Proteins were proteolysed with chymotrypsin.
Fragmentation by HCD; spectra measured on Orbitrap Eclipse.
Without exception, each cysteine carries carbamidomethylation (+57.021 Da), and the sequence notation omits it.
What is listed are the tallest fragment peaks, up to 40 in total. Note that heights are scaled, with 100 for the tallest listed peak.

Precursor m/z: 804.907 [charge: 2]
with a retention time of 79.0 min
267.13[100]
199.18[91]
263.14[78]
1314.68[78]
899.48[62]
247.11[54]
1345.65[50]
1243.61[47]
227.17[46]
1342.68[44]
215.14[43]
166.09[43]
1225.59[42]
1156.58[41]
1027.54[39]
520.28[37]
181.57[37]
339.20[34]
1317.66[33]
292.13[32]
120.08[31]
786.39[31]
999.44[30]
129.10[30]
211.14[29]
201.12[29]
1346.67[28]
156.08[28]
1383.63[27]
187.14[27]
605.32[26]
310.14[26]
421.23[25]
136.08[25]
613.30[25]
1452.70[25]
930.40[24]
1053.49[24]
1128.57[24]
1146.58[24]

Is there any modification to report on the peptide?
Modifications to report: none.

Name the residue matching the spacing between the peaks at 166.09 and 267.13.
Observed difference: 101.04. Matching residue: threonine (T). Residue mass: 101.05.

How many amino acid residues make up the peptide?
13 residues in total.

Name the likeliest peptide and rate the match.
LIDCRQIQESVTF - near certain, 99%

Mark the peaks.
* 120.08 = imm. F
* 166.09 = y1
* 199.18 = a2
* 201.12 = int VT
* 227.17 = b2
* 267.13 = y2
* 613.30 = b10-H2O++
* 786.39 = b6
* 899.48 = b7
* 1027.54 = b8
* 1156.58 = b9
* 1225.59 = b10-H2O
* 1243.61 = b10
* 1314.68 = a11
* 1342.68 = b11

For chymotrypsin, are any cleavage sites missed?
Yes: after L1 (1 in all).

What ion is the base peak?
The peak at m/z 267.13 comes from y2, that is, the last 2 residues (TF), charge 1+.